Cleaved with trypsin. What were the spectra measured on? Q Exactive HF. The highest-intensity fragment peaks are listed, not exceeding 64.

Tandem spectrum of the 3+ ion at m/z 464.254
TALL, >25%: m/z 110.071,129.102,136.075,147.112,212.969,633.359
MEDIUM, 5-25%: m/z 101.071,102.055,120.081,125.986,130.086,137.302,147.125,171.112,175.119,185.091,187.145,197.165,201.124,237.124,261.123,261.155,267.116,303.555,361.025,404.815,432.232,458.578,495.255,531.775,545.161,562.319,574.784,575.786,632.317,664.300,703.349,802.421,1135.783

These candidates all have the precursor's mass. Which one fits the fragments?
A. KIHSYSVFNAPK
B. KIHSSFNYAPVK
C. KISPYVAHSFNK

Chosen: C (KISPYVAHSFNK). The counts of b and y ions that match are 1 for A, 1 for B and 7 for C.

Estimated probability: 99%
Identified fragments:
110.071 → immonium H
120.081 → immonium F
129.102 → y1-H2O
130.086 → y1-NH3
136.075 → immonium Y
147.112 → y1
261.155 → y2
458.578 → p-NH3+++
495.255 → y4
531.775 → y9++
632.317 → y5
703.349 → y6
802.421 → y7